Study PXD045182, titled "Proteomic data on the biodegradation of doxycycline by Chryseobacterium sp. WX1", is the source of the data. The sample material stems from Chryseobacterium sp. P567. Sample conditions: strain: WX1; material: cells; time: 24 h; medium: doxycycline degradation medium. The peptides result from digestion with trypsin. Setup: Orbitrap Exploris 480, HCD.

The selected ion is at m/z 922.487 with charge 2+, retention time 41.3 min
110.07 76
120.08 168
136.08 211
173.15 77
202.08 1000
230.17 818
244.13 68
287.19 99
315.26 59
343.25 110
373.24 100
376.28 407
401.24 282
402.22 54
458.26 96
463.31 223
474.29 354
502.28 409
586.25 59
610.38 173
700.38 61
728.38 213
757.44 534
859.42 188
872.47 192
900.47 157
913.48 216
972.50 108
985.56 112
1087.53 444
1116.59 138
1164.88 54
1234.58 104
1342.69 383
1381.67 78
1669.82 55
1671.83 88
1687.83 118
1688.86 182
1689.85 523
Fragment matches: whole tag (230.17), y4 (757.44), b8 (1087.53), b3 (502.28), y1 (376.28), y9 (1342.69), a3 (474.29), b2 (401.24), y2 (463.31), precursor-H2O²⁺ (913.48), b5 (728.38), y5 (872.47), b6 (859.42), y3 (610.38), Imm-F (120.08), y7 (1116.59), y6 (985.56), b7 (972.50), a2 (373.24), b1 (287.19), b10 (1381.67), a5 (700.38), internal-PEMID (586.25)
Peptide call: [TMT6plex]-GNTPEMIDFFSK[TMT6plex]
Match probability: 99%
PTMs: a TMT 6/10/11-plex tag on the N-terminus and a TMT 6/10/11-plex tag on K12; Cleavages seen: 10 of 11; Observed mass: 1842.959 Da; Order not shown by the fragments: P4-E5